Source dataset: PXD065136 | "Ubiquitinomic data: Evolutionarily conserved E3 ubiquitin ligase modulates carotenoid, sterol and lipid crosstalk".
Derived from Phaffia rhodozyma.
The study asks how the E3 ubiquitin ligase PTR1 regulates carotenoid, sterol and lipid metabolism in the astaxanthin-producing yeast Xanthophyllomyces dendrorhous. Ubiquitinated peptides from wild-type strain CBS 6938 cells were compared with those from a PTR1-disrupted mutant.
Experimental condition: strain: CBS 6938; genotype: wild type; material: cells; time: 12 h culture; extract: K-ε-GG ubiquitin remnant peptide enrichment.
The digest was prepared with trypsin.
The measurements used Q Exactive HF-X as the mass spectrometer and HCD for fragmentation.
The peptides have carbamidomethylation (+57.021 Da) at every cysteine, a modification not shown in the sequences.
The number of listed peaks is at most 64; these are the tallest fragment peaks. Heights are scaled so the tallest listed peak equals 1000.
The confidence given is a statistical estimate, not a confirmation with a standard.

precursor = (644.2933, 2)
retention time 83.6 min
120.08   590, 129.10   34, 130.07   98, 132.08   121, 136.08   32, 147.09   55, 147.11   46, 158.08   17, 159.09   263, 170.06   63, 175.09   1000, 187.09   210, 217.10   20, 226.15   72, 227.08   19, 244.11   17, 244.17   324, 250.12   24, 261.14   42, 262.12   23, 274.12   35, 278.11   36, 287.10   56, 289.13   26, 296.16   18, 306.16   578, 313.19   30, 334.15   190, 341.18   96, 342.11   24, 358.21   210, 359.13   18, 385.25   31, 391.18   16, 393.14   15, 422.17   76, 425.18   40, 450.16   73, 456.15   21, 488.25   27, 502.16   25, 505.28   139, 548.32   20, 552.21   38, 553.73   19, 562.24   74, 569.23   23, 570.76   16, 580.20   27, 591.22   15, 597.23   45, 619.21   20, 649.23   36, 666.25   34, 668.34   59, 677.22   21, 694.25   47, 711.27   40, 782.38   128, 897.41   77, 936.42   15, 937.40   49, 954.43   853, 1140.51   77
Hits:
1. FWGDNYFNPK [99%]
Molecular formula: C63H78N14O16
Monoisotopic mass: 1286.5720 Da
Precursor mass error: +0.0 ppm
Source protein: Elongation factor 2 (A0A0F7SHF5)
Location: 236-245
Taxon: Phaffia rhodozyma
Observed mass: 1286.572 Da
Residues the ladder does not order: none
What each peak is:
954.43	y8
120.08	immonium F
306.16	a2
244.17	y2
159.09	immonium W
358.21	y3
334.15	b2
505.28	y4
782.38	y6
341.18	y3-NH3
897.41	y7
1140.51	y9
562.24	y9-NH3^2
450.16	internal GDNY
226.15	y2-H2O
668.34	y5
287.10	internal GDN
937.40	y8-NH3
147.11	y1
425.18	internal NYF
278.11	internal NY
129.10	y1-H2O
136.08	immonium Y
488.25	y4-NH3
250.12	internal NY-CO
262.12	internal FN
359.13	internal WGD
244.11	internal WG
570.76	y9^2
391.18	b3
936.42	y8-H2O
393.14	internal DNY